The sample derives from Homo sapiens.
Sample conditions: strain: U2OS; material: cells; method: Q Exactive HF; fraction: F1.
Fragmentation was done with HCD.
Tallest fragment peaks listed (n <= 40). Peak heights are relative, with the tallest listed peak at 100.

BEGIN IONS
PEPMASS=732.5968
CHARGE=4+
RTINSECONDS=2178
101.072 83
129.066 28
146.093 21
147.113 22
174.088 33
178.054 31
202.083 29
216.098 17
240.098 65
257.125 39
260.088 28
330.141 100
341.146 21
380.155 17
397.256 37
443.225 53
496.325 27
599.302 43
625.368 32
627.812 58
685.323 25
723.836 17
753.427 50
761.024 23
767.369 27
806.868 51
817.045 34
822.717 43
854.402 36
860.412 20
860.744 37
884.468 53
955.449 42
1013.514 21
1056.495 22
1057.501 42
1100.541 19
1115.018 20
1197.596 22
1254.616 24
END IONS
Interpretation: QGASKN[Deamidated]SQLGQSKDQDGPSEMQEVHLK
Estimated confidence: low
Other contenders: QGASKNSQ[Deamidated]LGQSKDQDGPSEMQEVHLK, very low
The site of the modification is ambiguous.
Precursor neutral mass: 2926.358 Da
Marked peaks (first sequence): y1 = 147.113 | y3 = 397.256 | y4 = 496.325 | y5 = 625.368 | y6 = 753.427 | y7 = 884.468 | y8 = 1013.514 | y10 = 1197.596 | y10²⁺ = 599.302 | y11 = 1254.616 | y11²⁺ = 627.812 | y12²⁺ = 685.323 | y14²⁺ = 806.868 | b3 = 257.125 | b11 = 1100.541 | b3-NH3 = 240.098 | b10-NH3 = 955.449 | a1 = 101.072 | GA internal = 129.066 | SQ internal = 216.098
Likely also present: SGDFTTSSYVQDR [z=2] - b3 = 260.088 | y6 = 767.369 | y7 = 854.402 | y9 = 1056.495